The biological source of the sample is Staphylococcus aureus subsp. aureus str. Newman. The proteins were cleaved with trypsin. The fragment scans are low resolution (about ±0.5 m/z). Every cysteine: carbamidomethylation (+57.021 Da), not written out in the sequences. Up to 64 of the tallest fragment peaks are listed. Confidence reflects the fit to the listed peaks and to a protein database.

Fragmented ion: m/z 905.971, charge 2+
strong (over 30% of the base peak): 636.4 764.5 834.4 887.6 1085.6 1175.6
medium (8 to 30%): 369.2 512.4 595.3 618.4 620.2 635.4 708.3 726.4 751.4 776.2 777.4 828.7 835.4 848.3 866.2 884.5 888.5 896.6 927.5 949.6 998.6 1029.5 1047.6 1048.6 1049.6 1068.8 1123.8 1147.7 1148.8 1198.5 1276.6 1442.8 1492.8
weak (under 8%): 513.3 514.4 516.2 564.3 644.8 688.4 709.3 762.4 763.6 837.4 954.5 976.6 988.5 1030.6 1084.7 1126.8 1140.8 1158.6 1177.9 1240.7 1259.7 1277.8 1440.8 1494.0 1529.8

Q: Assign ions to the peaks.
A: 369.2: y3 | 636.4: y6 | 764.5: y7 | 927.5: y8 | 998.6: y9 | 1085.6: y10 | 1440.8: y13 | 726.4: b6 | 884.5: b8 | 1047.6: b9 | 1175.6: b10 | 1442.8: b13 | 1529.8: b14 | 618.4: y6-H2O | 595.3: b5-H2O | 708.3: b6-H2O | 1029.5: b9-H2O | 1158.6: b10-NH3

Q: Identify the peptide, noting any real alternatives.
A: EQLNQLSAYQPGLSPR[Label:13C(6)15N(4)]
Estimated confidence: 99%

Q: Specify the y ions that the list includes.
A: y3, y6, y7, y8, y9, y10 and y13.